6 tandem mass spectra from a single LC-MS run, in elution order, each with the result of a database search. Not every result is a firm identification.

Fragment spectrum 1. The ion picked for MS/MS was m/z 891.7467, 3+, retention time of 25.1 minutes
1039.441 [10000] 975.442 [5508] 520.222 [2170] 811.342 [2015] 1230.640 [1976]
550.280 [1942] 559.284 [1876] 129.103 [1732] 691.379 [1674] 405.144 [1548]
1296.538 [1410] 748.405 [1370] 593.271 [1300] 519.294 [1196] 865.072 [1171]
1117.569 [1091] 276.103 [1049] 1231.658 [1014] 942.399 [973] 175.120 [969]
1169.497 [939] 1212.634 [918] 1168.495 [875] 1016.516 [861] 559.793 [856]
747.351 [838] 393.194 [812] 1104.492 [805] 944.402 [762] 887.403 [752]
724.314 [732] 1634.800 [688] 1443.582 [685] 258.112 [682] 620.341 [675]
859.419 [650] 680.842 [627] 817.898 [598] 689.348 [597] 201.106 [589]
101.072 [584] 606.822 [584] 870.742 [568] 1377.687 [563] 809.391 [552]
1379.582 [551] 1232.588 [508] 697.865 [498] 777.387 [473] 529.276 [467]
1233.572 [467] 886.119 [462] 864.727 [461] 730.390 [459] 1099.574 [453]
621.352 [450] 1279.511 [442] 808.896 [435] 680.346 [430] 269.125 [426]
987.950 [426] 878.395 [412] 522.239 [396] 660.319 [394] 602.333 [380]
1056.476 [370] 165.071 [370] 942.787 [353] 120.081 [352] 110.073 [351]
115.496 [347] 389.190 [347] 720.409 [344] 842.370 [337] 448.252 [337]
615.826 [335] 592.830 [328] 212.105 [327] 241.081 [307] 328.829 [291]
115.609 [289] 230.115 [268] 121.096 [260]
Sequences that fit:
#1 KAFTATAGPGNTLM[Oxidation]QEPMSMAEAM[Oxidation]R: secure, 99%
Mods: oxidation on M14 and oxidation on M24
Monoisotopic mass: 2672.2067 Da
Matched intensity: 78%
Backbone bonds with an ion: 18 of 24
Observed mass: 2672.218 Da
Matched peaks:
175.120	y(1)
393.194	y(3)
522.239	y(4)
593.271	y(5)
724.314	y(6)
811.342	y(7)
942.399	y(8)
1039.441	y(9)
520.222	y(9)++
1168.495	y(10)
1296.538	y(11)
1443.582	y(12)
448.252	b(4)
519.294	b(5)
620.341	b(6)
691.379	b(7)
748.405	b(8)
1016.516	b(11)
1117.569	b(12)
559.284	b(12)++
1230.640	b(13)
615.826	b(13)++
1377.687	b(14)
689.348	b(14)++
1634.800	b(16)
817.898	b(16)++
975.442	b(19)++
529.276	y(5)-CH4SO
660.319	y(6)-CH4SO
747.351	y(7)-CH4SO
878.395	y(8)-CH4SO
1279.511	y(11)-NH3
1379.582	y(12)-CH4SO
1104.492	y(21)-H2O++
602.333	b(6)-H2O
730.390	b(8)-H2O
1099.574	b(12)-H2O
550.280	b(12)-H2O++
1212.634	b(13)-H2O
606.822	b(13)-H2O++
680.346	b(14)-H2O++
680.842	b(14)-NH3++
808.896	b(16)-H2O++
809.391	b(16)-NH3++
720.409	a(8)
212.105	internal GPG
230.115	internal TAG
269.125	internal PGN
276.103	internal M[Oxidation]Q
405.144	internal M[Oxidation]QE
101.072	imm Q
120.081	imm F
1169.497	y(10) M+1

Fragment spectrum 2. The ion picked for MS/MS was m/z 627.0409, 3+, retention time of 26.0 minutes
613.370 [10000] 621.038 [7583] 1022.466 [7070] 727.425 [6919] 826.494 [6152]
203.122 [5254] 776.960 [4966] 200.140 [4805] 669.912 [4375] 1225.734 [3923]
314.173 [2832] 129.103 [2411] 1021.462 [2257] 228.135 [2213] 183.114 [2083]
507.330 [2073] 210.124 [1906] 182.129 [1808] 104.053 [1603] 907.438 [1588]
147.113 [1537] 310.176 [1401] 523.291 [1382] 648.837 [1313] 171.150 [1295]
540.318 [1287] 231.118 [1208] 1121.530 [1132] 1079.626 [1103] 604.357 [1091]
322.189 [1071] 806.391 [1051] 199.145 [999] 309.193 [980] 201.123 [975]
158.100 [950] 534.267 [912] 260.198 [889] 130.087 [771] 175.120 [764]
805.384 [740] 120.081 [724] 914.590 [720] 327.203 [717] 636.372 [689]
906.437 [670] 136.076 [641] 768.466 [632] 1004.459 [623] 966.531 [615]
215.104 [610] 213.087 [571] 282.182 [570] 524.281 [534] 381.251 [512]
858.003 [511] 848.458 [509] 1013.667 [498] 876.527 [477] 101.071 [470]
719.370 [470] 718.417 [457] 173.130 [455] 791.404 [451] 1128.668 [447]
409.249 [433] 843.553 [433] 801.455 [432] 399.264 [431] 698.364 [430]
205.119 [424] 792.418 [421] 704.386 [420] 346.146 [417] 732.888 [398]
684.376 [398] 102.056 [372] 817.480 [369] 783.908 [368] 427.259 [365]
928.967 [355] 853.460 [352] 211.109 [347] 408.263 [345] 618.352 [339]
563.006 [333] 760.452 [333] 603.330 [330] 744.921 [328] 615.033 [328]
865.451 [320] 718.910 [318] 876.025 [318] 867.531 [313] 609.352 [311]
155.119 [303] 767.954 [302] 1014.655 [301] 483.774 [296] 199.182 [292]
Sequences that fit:
#1 QVVVDIPDVAGRKEILK: secure, 99%
Mods: none
Monoisotopic mass: 1878.0938 Da
Matched intensity: 60%
Backbone bonds with an ion: 11 of 16
Protein: ATP-dependent zinc metalloprotease FtsH (ftsH, A0A1M6DXY9)
Observed mass: 1878.101 Da
Matched peaks:
147.113	y(1)
260.198	y(2)
843.553	y(7)
914.590	y(8)
507.330	y(9)++
1225.734	y(11)
613.370	y(11)++
669.912	y(12)++
727.425	y(13)++
776.960	y(14)++
826.494	y(15)++
876.025	y(16)++
228.135	b(2)
327.203	b(3)
129.103	y(1)-H2O
130.087	y(1)-NH3
718.417	y(13)-H2O++
718.910	y(13)-NH3++
767.954	y(14)-H2O++
210.124	b(2)-H2O
211.109	b(2)-NH3
309.193	b(3)-H2O
310.176	b(3)-NH3
408.263	b(4)-H2O
409.249	b(4)-NH3
523.291	b(5)-H2O
636.372	b(6)-H2O
848.458	b(8)-H2O
744.921	b(14)-H2O++
801.455	b(15)-H2O++
858.003	b(16)-H2O++
101.071	a(1)
200.140	a(2)
621.038	precursor-H2O+++
171.150	internal VV-CO
199.145	internal VV
213.087	internal PD
215.104	internal VD
314.173	internal VVD
427.259	internal VVDI
102.056	imm E
876.527	y(16)++ M+1
Probably mixed in: MVDTSDEWIR, 2+, precursor 626.29. Ions: y(1) 175.120, b(2) 231.118, b(3) 346.146, y(4) 603.330, y(6) 805.384, y(7) 906.437, y(8) 1021.462

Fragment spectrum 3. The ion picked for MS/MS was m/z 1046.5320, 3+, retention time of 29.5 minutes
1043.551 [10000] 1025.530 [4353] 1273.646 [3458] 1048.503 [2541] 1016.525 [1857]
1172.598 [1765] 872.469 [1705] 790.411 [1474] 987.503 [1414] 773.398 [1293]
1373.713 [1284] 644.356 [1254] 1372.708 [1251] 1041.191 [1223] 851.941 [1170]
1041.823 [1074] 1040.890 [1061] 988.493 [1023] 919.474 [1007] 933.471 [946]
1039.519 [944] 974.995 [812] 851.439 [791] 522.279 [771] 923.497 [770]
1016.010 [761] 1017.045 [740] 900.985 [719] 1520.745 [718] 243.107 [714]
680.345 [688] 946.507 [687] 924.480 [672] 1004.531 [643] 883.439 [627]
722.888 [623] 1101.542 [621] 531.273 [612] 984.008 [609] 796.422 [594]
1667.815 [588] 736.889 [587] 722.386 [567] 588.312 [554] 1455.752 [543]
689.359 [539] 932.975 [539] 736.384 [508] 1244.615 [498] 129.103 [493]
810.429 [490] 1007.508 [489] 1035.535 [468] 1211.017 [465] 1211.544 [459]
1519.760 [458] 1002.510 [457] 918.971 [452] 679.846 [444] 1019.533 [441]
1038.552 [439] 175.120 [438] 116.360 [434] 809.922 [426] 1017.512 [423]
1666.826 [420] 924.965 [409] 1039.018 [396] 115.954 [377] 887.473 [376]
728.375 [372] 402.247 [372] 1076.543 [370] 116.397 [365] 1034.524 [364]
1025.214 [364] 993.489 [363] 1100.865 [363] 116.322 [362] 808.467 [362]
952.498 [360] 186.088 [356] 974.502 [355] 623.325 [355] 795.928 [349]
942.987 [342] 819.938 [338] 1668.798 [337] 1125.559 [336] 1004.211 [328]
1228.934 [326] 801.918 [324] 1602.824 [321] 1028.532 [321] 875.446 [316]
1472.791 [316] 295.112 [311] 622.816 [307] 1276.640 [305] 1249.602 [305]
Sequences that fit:
#1 M[Oxidation]NKILEVDRENLFM[Oxidation]VTEPGVTTGEVQR: secure, 99%
Mods: oxidation on M1 and oxidation on M14
Monoisotopic mass: 3136.5533 Da
Matched intensity: 52%
Backbone bonds with an ion: 14 of 26
Protein: FAD-binding protein (GFC01_11545, A0A6N7IS55)
Observed mass: 3136.574 Da
Matched peaks:
175.120	y(1)
402.247	y(3)
588.312	y(5)
689.359	y(6)
790.411	y(7)
946.507	y(9)
1043.551	y(10)
522.279	y(10)++
1172.598	y(11)
1273.646	y(12)
1372.708	y(13)
1519.760	y(14)
1666.826	y(15)
1244.615	b(10)
622.816	b(10)++
679.846	b(11)++
736.384	b(12)++
809.922	b(13)++
883.439	b(14)++
932.975	b(15)++
773.398	y(7)-NH3
872.469	y(8)-NH3
1025.530	y(10)-H2O
1455.752	y(14)-CH4SO
1602.824	y(15)-CH4SO
728.375	b(6)-NH3
974.502	b(16)-H2O++
974.995	b(16)-NH3++
1039.018	b(17)-H2O++
1039.519	b(17)-NH3++
295.112	internal FM[Oxidation]
680.345	b(11)++ M+1
736.889	b(12)++ M+1
810.429	b(13)++ M+1
933.471	b(15)++ M+1
1373.713	y(13) M+1
1667.815	y(15) M+1

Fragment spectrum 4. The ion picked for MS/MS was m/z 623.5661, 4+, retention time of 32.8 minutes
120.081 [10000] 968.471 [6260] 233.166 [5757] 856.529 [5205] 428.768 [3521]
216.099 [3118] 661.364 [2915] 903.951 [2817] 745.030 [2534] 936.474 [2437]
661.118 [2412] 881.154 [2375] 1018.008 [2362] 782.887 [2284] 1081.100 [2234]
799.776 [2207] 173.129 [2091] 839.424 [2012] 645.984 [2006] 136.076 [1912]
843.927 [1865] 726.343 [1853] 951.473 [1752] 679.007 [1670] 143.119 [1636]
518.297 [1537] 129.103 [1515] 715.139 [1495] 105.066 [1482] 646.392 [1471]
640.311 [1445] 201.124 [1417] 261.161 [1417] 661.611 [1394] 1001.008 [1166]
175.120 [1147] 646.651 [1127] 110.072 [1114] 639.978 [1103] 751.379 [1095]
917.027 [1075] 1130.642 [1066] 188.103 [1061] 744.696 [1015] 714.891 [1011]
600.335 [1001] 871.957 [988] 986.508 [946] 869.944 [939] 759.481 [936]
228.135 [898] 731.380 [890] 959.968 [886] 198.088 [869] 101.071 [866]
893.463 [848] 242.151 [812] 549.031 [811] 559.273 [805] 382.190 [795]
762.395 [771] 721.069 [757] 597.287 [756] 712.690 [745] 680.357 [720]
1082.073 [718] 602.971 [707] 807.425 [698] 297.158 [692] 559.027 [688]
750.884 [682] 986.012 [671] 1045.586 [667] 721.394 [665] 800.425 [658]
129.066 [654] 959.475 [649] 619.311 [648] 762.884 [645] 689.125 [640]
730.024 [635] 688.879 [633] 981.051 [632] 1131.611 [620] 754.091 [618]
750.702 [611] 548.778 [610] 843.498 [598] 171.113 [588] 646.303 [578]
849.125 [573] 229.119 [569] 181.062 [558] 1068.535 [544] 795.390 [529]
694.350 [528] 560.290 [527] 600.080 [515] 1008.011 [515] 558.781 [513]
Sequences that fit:
#1 AGINTVEELIQRNEEDMM[Oxidation]KVR: uncertain, 55%
#2 AGINTVEELIQRNEEDM[Oxidation]MKVR: uncertain, 45%
Localization is not certain.
Protein: DNA-directed RNA polymerase subunit alpha (rpoA, A0A1M6GAI9)
Observed mass: 2490.235 Da
Matched peaks (best match):
175.120	y(1)
680.357	y(5)
795.390	y(6)
726.343	y(11)++
782.887	y(12)++
839.424	y(13)++
903.951	y(14)++
602.971	y(14)+++
968.471	y(15)++
645.984	y(15)+++
1018.008	y(16)++
679.007	y(16)+++
1068.535	y(17)++
712.690	y(17)+++
750.702	y(18)+++
129.066	b(2)
242.151	b(3)
694.350	y(11)-CH4SO++
750.884	y(12)-CH4SO++
807.425	y(13)-CH4SO++
871.957	y(14)-CH4SO++
936.474	y(15)-CH4SO++
959.475	y(15)-H2O++
986.012	y(16)-CH4SO++
101.071	a(2)
619.311	precursor-NH3++++
751.379	y(12)-CH4SO++ M+1
959.968	y(15)-H2O++ M+1
986.508	y(16)-CH4SO++ M+1
Probably mixed in: FLSQPFHVAEQFTGRPGVYVPLKETIR, 5+, precursor 624.14. Ions: b(2) 261.161, y(4) 518.297, y(5) 646.392, y(6) 759.481, y(7) 856.529

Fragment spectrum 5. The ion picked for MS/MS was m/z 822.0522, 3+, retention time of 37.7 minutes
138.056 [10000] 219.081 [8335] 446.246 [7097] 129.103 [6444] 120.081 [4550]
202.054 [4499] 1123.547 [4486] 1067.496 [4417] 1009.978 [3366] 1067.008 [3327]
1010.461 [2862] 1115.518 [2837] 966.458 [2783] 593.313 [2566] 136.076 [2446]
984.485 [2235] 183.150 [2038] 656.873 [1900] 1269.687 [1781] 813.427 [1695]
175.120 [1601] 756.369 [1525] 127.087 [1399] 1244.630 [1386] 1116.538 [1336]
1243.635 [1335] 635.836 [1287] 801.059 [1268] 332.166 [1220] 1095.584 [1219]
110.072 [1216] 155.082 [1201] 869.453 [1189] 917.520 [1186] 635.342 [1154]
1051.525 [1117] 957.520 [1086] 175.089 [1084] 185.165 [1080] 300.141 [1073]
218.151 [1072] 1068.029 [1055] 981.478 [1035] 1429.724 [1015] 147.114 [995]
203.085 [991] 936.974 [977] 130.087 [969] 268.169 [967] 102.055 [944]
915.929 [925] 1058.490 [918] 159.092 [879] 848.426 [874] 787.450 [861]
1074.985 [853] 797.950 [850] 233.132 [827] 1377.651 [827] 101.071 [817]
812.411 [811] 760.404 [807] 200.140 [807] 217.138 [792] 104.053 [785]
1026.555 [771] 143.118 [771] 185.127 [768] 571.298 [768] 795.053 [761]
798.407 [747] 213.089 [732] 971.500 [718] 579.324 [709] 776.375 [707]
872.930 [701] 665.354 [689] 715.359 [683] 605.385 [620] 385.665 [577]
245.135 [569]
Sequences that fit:
#1 AM[Oxidation]INSTSADQWKMDIYFPMAK: secure, 99%
Mods: oxidation on M2
Monoisotopic mass: 2463.1273 Da
Matched intensity: 51%
Backbone bonds with an ion: 16 of 20
Observed mass: 2463.135 Da
Matched peaks:
147.114	y(1)
218.151	y(2)
446.246	y(4)
593.313	y(5)
756.369	y(6)
869.453	y(7)
984.485	y(8)
1115.518	y(9)
1243.635	y(10)
1429.724	y(11)
715.359	y(11)++
915.929	y(15)++
966.458	y(16)++
1009.978	y(17)++
1067.008	y(18)++
1123.547	y(19)++
219.081	b(2)
332.166	b(3)
1058.490	b(18)++
129.103	y(1)-H2O
130.087	y(1)-NH3
200.140	y(2)-H2O
155.082	b(2)-CH4SO
268.169	b(3)-CH4SO
203.085	internal MA
300.141	internal PMA
101.071	imm Q
104.053	imm M
120.081	imm F
136.076	imm Y
159.092	imm W
1244.630	y(10) M+1

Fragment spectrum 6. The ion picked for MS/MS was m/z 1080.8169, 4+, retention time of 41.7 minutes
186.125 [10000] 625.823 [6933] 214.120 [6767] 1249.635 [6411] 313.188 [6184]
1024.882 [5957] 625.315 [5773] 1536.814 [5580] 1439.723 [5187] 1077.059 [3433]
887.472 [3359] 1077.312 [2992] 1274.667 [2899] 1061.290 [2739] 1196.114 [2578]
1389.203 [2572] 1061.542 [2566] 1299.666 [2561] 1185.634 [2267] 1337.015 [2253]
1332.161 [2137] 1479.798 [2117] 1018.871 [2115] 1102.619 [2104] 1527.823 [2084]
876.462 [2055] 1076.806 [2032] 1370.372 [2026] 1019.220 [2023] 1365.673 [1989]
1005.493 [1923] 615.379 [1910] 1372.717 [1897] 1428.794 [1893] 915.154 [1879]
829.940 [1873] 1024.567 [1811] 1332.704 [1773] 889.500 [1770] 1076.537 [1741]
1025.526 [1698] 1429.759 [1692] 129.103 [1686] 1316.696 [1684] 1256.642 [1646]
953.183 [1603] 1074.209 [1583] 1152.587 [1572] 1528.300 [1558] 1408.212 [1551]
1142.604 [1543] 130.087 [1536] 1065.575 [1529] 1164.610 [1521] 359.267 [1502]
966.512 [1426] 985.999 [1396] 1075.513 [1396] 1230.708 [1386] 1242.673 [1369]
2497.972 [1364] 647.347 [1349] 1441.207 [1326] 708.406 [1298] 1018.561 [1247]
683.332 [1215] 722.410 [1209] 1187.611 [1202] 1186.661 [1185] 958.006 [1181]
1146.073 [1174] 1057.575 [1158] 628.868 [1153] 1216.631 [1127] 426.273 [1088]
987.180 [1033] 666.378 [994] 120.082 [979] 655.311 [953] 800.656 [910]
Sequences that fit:
#1 NVVLEKKFGSPMITNDGVTIAREIELTDPFENM[Oxidation]GAQLVK: probable, 90%
Mods: oxidation on M33
Monoisotopic mass: 4319.2181 Da
Matched intensity: 38%
Backbone bonds with an ion: 14 of 38
Protein: Chaperonin GroEL (groEL, A0A1M6E6S5)
Observed mass: 4319.238 Da
Matched peaks:
359.267	y(3)
615.379	y(6)
876.462	y(8)
1005.493	y(9)
1152.587	y(10)
1249.635	y(11)
625.315	y(11)++
1196.114	y(21)++
214.120	b(2)
313.188	b(3)
426.273	b(4)
1102.619	b(10)
722.410	b(13)++
829.940	b(15)++
887.472	b(16)++
129.103	y(1)-H2O
130.087	y(1)-NH3
1185.634	y(11)-CH4SO
1187.611	y(21)-NH3++
666.378	b(6)-NH3
1527.823	b(14)-NH3
186.125	a(2)
1076.537	precursor-NH3++++
120.082	imm F

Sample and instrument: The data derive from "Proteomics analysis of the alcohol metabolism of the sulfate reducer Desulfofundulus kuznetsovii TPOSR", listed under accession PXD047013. The specimen is from Desulfofundulus sp. TPOSR. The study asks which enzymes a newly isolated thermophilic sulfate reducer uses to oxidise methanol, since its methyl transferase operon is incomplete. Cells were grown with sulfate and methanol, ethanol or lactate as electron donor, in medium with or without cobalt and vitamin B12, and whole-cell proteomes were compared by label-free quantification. Sample conditions: strain: TPOSR (DSM 110707); genome: GCF_011393055.1; material: cells; treatment: lactate (20 mM) as electron donor; time: mid-exponential phase. The digestion used trypsin. Instrument: Orbitrap Exploris 480, HCD.